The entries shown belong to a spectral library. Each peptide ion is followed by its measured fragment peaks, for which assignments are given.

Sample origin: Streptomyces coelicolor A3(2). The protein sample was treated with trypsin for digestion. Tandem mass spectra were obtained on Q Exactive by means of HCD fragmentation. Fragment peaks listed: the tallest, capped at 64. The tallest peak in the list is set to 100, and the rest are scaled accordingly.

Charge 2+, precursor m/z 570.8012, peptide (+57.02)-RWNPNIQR
101.07 9 imm(Q)
110.07 10
112.09 25 imm(R-NH3)
115.09 11
116.07 13
127.09 88
129.10 37
130.06 17
140.08 12
154.06 11
157.11 5 y1-H2O
158.09 25 y1-NH3
159.09 17 imm(W)
167.08 5
175.12 100 y1
178.05 20
195.07 8
212.10 42 NP internal
214.13 4 b1
268.14 10
269.12 11
280.16 6
286.15 17 y2-NH3
303.17 14 y2
313.16 14
325.18 9 PNI internal
338.16 28
340.66 14
341.16 10
366.15 13
372.21 12 a2
400.21 4 b2
416.26 5 y3
428.26 4
452.20 15
469.23 4
480.19 25
486.25 13 a3
497.22 14 b3-NH3
514.25 68 b3
530.30 5 y4
539.26 9
541.34 12
545.26 5
553.78 36
562.29 14 parent-NH3++
610.33 7
627.35 52 y5
680.33 5
691.29 11
697.35 12 a5
702.36 5
708.32 4 b5-NH3
724.37 5 y6-NH3
725.34 60 b5
741.39 34 y6
776.38 5
810.43 36 a6
838.43 16 b6
927.47 41 y7
938.49 17 a7
966.48 17 b7
984.50 10
1082.55 9
Conf.: 90%

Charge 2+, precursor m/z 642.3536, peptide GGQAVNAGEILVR
101.07 54 imm(Q)
110.07 22
115.05 25 b2
115.09 10
116.07 10
120.08 43
129.06 12
129.10 68
130.09 9
132.08 12
135.05 37
136.07 36
141.06 10
143.12 12
155.08 10
157.13 42
158.09 27 y1-NH3
166.08 10
173.09 10
175.10 8
175.12 94 y1
178.05 56
179.10 10
185.09 22
185.13 29
186.09 22
191.08 14
210.02 9
243.11 61 b3
253.16 8
256.13 11
269.12 10
297.15 10
314.14 42 b4
322.15 9
368.19 12
387.27 8 y3
398.74 9
443.26 13
487.29 9
488.32 15
500.35 23 y4
506.62 9
549.31 14
559.35 39
630.39 73
662.39 13
686.42 52 y6
687.41 12
712.38 8
731.43 38
757.45 35 y7
759.41 10
832.48 54
871.49 100 y8
903.52 13
935.49 13
958.41 8
970.56 35 y9
989.55 9
1016.60 33
1041.59 29 y10
1042.61 13
1093.55 9
Conf.: 99%